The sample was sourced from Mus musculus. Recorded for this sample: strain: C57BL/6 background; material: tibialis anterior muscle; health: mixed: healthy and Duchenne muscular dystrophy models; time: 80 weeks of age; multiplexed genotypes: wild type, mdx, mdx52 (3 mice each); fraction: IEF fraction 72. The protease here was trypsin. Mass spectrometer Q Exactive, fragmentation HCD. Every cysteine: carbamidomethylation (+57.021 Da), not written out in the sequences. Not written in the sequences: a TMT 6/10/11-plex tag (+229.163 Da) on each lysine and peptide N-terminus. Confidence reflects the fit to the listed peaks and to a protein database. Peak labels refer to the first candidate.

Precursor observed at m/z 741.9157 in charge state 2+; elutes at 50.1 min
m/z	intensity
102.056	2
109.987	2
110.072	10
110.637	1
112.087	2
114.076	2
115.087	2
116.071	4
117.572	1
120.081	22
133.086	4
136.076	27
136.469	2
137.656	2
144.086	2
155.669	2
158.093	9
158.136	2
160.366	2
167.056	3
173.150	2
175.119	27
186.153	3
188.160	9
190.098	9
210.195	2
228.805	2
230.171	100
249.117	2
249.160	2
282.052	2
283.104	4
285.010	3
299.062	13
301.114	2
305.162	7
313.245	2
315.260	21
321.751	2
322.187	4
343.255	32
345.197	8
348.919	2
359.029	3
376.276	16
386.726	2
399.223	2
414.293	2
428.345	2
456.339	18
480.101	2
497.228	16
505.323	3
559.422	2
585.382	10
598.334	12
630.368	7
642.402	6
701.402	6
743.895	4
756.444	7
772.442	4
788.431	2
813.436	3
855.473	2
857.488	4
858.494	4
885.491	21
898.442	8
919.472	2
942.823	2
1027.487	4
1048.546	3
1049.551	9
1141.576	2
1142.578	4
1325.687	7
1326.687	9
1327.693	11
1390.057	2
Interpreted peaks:
- intact tag, 230.171
- b1, 343.255
- y1, 175.119
- Y immonium, 136.076
- F immonium, 120.081
- a1, 315.260
- b6, 885.491
- b2, 456.339
- y4, 598.334
- b3, 585.382
- y1-NH3, 158.093
- y7, 898.442
- b5, 756.444
- y2-NH3, 305.162
- b4, 642.402
- a6 isotope, 858.494
- int. EGN-H2O, 283.104
- y2, 322.187
- a6, 857.488
- y8, 1027.487
- b7, 1048.546
- a2, 428.345
- int. EGN, 301.114
- R-NH3 immonium, 112.087
- E immonium, 102.056
Candidate: LIEGNEYIFR
Match confidence: about even
Other contenders: LLEGNEYIFR [about even]
These differ only by I and L, which have the same mass.